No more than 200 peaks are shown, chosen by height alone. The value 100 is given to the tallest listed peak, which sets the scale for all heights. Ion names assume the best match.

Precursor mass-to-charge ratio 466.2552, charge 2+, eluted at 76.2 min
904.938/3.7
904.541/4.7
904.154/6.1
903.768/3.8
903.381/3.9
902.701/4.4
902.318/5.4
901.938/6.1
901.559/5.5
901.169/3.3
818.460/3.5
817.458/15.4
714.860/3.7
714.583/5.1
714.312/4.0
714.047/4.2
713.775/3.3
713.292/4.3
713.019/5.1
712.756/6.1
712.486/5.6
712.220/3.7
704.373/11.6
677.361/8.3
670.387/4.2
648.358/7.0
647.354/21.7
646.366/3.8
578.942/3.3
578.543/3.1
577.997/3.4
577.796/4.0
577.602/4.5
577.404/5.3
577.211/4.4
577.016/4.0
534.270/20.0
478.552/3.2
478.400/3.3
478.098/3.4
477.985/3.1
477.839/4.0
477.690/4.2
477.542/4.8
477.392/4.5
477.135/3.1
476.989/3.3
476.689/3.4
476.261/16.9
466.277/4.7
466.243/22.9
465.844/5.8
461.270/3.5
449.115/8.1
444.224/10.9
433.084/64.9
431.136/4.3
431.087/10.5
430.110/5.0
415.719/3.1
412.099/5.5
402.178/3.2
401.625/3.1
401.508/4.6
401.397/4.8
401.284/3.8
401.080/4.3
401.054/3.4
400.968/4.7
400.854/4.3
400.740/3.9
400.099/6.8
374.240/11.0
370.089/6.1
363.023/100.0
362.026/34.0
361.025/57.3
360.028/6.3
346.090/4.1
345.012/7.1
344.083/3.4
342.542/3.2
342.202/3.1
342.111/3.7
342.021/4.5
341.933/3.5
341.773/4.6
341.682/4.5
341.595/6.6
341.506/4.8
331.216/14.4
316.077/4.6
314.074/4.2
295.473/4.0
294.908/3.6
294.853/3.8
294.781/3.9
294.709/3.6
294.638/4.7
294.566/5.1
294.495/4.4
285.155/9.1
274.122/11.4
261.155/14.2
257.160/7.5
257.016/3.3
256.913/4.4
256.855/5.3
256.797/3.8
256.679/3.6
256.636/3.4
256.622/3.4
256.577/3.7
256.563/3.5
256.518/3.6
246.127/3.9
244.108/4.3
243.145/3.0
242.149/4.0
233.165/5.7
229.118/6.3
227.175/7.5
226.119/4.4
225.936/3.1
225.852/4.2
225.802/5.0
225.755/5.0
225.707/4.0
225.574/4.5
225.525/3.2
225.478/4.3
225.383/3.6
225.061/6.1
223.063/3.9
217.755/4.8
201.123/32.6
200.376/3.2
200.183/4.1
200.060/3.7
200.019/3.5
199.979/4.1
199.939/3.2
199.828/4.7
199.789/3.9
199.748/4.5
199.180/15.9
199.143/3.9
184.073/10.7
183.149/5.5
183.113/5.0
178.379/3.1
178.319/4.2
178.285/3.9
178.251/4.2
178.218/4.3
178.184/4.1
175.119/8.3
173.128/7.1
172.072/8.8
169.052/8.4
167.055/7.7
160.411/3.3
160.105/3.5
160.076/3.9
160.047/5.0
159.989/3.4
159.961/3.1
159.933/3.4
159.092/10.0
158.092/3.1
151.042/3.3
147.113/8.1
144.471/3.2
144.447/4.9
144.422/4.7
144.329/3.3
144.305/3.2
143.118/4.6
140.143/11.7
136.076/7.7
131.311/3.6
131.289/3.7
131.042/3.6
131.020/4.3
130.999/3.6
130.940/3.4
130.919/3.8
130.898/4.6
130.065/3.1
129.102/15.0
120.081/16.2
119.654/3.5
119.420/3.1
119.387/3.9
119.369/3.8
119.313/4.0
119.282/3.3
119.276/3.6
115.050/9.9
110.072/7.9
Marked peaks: y1 +K at 147.113, y2 +N at 261.155, y3 +L at 374.240, y4 +C[Carbamidomethyl] at 534.270, y5 +L at 647.354, y7 +GL at 817.458, b1 +[Carbamyl]-A at 115.050, b2 +G at 172.072, b3 +L at 285.155, y1-H2O at 129.102, y2-H2O at 243.145, a3 at 257.160, y5 isotope at 648.358, y7 isotope at 818.460
Plausible peptides:
1) [Carbamyl]-AGLLC[Carbamidomethyl]LNK, 40%

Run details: Sample from Phaffia rhodozyma. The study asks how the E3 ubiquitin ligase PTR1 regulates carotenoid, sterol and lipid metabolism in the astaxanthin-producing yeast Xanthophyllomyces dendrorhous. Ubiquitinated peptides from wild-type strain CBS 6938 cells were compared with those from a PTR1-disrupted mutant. The sample: strain: CBS 6938; material: cells; time: 12 h culture; extract: K-ε-GG ubiquitin remnant peptide enrichment. Digestion: trypsin. Precursors were fragmented using HCD; instrument: Q Exactive HF-X.